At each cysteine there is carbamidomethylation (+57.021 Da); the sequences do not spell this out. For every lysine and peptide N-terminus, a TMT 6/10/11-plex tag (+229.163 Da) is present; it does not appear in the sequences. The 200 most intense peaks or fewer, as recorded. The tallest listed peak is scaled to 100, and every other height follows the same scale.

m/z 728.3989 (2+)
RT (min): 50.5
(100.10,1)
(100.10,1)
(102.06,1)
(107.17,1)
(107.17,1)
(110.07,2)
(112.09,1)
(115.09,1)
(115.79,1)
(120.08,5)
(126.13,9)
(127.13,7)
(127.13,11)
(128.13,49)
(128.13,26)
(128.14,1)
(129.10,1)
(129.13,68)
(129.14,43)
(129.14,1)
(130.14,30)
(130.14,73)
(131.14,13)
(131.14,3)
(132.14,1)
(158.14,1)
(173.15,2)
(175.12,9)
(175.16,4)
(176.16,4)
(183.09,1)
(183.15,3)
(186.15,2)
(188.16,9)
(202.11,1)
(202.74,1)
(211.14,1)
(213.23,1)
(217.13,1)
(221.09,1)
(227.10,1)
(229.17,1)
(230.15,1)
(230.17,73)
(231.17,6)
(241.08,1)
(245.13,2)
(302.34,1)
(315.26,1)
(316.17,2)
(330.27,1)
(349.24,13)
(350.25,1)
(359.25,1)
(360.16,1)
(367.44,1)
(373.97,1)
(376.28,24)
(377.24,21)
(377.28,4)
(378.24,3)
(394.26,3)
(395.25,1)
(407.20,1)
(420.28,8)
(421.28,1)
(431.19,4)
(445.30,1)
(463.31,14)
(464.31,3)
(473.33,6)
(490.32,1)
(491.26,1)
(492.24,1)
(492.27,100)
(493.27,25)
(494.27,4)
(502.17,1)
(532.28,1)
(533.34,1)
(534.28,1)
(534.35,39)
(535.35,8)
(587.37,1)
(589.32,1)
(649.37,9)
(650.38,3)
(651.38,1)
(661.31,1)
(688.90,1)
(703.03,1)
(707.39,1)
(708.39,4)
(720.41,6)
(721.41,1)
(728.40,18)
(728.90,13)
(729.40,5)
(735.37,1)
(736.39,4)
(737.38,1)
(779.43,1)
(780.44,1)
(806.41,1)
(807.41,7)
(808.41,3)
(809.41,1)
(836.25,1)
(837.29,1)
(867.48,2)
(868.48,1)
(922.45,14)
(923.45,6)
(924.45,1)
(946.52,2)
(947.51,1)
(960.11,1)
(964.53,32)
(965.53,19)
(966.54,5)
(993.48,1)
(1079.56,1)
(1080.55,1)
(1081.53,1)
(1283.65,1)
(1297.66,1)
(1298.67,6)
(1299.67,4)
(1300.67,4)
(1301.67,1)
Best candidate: FDPFADASK
ID confidence: 99%
PTMs: only the fixed ones
Elemental formula: C62[13C]8H104N12[15N]2O19
Monoisotopic mass: 1454.7811 Da
Precursor mass error: +1.5 ppm
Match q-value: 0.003
Source protein: Eukaryotic translation initiation factor 1 (Eif1, P48024)
Residues: 10-18
Precursor neutral mass: 1454.783 Da
Specificity: one end was not made by the enzyme
Explained peaks:
492.27,b2
230.17,intact tag
130.14,tag reporter
129.13,tag reporter
128.13,tag reporter
129.14,tag reporter
534.35,y3
964.53,y7
130.14,tag reporter
128.13,tag reporter
493.27,b2+i
376.28,y1
377.24,b1
965.53,y7+i
728.40,prec²⁺
463.31,y2
922.45,b6
131.14,tag reporter
349.24,a1
728.90,prec²⁺+i
127.13,tag reporter
126.13,tag reporter
649.37,y4
535.35,y3+i
127.13,tag reporter
923.45,b6+i
720.41,y5
231.17,intact tag+i
120.08,imm F
966.54,y7+2i
729.40,prec²⁺+2i
377.28,y1+i
431.19,int DPFA
494.27,b2+2i
736.39,b4
708.39,a4
131.14,tag reporter
378.24,b1+i
464.31,y2+i
650.38,y4+i
867.48,y6
245.13,int PF
946.52,y7-H2O
316.17,int PFA
217.13,int PF-CO
924.45,b6+2i
1079.56,y8
589.32,b3
350.25,a1+i
129.14,tag reporter
721.41,y5+i
360.16,int DPF
737.38,b4+i
128.14,tag reporter
445.30,y2-H2O
993.48,b7
947.51,y7-H2O+i
868.48,y6+i
132.14,tag reporter+i
1080.55,y8+i
651.38,y4+2i
359.25,y1-NH3

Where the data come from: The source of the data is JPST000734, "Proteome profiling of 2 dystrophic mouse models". Sample species: Mus musculus. Conditions of this sample: strain: C57BL/6 background; material: tibialis anterior muscle; health: mixed: healthy and Duchenne muscular dystrophy models; multiplexed genotypes: wild type, mdx, mdx52 (3 mice each); fraction: IEF fraction 21. The enzyme used for digestion was trypsin. The peptide ions were fragmented by HCD; the mass spectrometer was Q Exactive.